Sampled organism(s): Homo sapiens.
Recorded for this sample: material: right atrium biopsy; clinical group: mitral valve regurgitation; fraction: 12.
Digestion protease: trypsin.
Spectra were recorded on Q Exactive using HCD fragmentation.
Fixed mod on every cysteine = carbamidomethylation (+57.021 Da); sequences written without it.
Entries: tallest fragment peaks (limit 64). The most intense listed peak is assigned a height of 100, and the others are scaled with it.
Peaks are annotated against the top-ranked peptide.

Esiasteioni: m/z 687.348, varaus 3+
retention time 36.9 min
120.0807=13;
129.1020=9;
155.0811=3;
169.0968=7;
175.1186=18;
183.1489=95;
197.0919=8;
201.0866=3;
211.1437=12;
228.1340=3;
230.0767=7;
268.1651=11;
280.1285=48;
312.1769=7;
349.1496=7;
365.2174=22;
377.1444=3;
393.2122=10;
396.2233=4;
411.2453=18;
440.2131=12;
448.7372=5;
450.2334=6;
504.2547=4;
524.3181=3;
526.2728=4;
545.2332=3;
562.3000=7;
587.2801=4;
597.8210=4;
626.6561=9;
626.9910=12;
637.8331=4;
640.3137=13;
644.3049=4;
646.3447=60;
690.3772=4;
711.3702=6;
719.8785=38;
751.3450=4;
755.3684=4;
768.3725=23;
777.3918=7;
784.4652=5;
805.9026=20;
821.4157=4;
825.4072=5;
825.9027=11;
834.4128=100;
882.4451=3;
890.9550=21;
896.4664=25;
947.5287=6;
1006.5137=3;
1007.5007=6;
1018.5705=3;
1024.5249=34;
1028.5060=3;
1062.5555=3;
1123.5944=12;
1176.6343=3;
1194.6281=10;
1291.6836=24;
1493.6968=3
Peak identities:
imm(F)	120.0807
a2	155.0811
int. AP	169.0968
y1	175.1186
int. PI-28	183.1489
int. PI	211.1437
int. VQ	228.1340
int. ND	230.0767
int. PIG	268.1651
b3	280.1285
y2	312.1769
a4	365.2174
int. GGDF	377.1444
b4	393.2122
int. PAVQ	396.2233
y3	411.2453
int. PIGGD	440.2131
y7(2+)	448.7372
b5	450.2334
y8-17(2+)	504.2547
int. PAVQK	524.3181
y4	526.2728
y9(2+)	562.3000
int. PIGGDF	587.2801
y10(2+)	597.8210
y17(3+)	626.6561
y17(3+) iso1	626.9910
b13-18(2+)	637.8331
y5	640.3137
y11(2+)	646.3447
y12-17(2+)	711.3702
y12(2+)	719.8785
b8-18	751.3450
y6	768.3725
y13(2+)	777.3918
y14(2+)	805.9026
y15-17(2+)	825.9027
y15(2+)	834.4128
y16-17(2+)	882.4451
y16(2+)	890.9550
y7	896.4664
y8-18	1006.5137
y8-17	1007.5007
y8	1024.5249
y9	1123.5944
y10	1194.6281
y11	1291.6836
Candidate peptides:
#1 [-17.0265]-QAPIGGDFPAVQKQNDVHR [99%]
PTMs: cyclisation to pyroglutamate on the N-terminus | Chemical formula: C90H138N28O28 | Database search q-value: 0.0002 | Source protein: Dystrophin (DMD, P11532)